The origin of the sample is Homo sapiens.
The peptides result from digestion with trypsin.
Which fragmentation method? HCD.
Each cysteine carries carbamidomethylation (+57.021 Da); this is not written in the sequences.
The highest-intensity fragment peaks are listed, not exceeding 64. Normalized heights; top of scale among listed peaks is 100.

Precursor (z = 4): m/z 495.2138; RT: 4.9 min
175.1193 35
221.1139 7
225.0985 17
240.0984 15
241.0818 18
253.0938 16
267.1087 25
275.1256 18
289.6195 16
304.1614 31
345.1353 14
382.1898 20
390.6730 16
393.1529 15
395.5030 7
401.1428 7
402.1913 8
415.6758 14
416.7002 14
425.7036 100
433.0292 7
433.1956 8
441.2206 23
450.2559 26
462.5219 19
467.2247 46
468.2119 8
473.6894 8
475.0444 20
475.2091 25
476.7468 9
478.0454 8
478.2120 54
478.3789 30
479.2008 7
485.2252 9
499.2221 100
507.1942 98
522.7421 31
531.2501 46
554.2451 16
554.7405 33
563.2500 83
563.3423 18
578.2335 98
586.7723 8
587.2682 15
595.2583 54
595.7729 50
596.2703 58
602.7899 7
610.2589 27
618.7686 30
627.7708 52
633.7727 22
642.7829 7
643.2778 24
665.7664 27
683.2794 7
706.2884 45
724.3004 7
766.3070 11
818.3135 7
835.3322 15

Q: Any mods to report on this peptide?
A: Yes, namely oxidation on M10.

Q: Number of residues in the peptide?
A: Its length is 17 residues.

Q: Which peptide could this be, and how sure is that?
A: EGSHNAQEQM(ox)SSSREER, high

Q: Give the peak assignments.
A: y1+ 175.1193, internal-SH 225.0985, b6-H2O++ 289.6195, y2+ 304.1614, y6++ 382.1898, b4-H2O+ 393.1529, y7-H2O++ 416.7002, y7++ 425.7036, y8-CH4SO++ 467.2247, y8++ 499.2221, b5-H2O+ 507.1942, y9-CH4SO++ 531.2501, y9-H2O++ 554.2451, y9-NH3++ 554.7405, y9++ 563.2500, b6-H2O+ 578.2335, y10-CH4SO++ 595.7729, y10-CH4SO++ isotope 596.2703, y10-H2O++ 618.7686, y10++ 627.7708, y11-NH3++ 683.2794, b7-H2O+ 706.2884, b7+ 724.3004, b8-H2O+ 835.3322

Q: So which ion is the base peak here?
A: m/z 425.7036: y7++, the last 7 residues (SSSREER), charge 2+.

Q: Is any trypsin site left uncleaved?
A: The peptide has 1, after R14.

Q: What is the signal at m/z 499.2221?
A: The signal at m/z 499.2221 is annotated y8++: the last 8 residues (MSSSREER), charge 2+.

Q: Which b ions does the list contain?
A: b7.